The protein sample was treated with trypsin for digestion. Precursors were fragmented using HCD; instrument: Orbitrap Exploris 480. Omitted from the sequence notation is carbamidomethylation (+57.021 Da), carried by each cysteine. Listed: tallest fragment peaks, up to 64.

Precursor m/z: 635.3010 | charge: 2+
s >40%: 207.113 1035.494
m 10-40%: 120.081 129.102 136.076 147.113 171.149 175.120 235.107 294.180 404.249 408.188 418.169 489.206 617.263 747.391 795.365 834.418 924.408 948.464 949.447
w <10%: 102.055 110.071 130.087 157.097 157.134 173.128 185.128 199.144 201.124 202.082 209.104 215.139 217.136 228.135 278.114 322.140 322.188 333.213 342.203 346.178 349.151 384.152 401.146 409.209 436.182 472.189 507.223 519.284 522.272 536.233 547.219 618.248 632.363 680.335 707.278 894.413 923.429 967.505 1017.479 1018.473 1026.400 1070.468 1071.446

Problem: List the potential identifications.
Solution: SFSNSDIDASVK 99%

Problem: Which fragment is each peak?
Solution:
* 120.081 = Imm-F
* 129.102 = y1-H2O
* 130.087 = y1-NH3
* 147.113 = y1
* 202.082 = int SN
* 207.113 = a2
* 235.107 = b2
* 322.140 = b3
* 333.213 = y3
* 349.151 = int FSN
* 404.249 = y4
* 408.188 = a4
* 418.169 = b4-H2O
* 436.182 = b4
* 632.363 = y6
* 747.391 = y7
* 834.418 = y8
* 948.464 = y9
* 1017.479 = y10-H2O
* 1018.473 = y10-NH3
* 1035.494 = y10

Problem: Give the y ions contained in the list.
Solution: y1, y3, y4, y6, y7, y8, y9 and y10.

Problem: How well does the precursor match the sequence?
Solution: Calculated m/z: 635.3015; error: -0.8 ppm.